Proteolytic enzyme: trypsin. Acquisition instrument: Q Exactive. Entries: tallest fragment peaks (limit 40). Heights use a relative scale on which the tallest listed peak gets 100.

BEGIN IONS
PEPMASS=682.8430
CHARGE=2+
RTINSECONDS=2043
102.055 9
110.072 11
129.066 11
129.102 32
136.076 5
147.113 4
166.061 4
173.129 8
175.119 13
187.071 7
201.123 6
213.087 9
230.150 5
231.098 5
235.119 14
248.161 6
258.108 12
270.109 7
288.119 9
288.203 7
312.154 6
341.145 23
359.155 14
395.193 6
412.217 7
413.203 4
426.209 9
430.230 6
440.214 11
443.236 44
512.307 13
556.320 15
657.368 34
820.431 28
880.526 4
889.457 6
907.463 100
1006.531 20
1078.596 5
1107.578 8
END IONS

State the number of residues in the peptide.
13 residues in total.

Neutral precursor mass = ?
(m/z − 1.00728) × 2 = 1363.671 Da.

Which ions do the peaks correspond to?
imm E at 102.055, b2 at 129.066, imm Y at 136.076, int. TV-28 at 173.129, y1 at 175.119, int. GE at 187.071, int. TV at 201.123, int. ET-18 at 213.087, int. ET at 231.098, b3 at 258.108, int. GET-18 at 270.109, int. GET at 288.119, b4-18 at 341.145, b4 at 359.155, y4-17 at 426.209, b5-18 at 440.214, y4 at 443.236, y5 at 556.320, y6 at 657.368, y7 at 820.431, y8-18 at 889.457, y8 at 907.463, y9 at 1006.531, y10 at 1107.578

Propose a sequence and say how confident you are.
AGETVSYTLPNGR
Certainty: 99%

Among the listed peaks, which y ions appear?
y1, y4, y5, y6, y7, y8, y9 and y10.

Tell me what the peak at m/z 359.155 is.
The ion b4 gives the peak at m/z 359.155; it corresponds to the first 4 residues (AGET), charge 1+.

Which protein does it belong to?
Transcription elongation factor GreA (greA, Q0RCI8), residues 137 to 149.

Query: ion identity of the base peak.
The ion at m/z 907.463 is y8, corresponding to the last 8 residues (SYTLPNGR), charge 1+.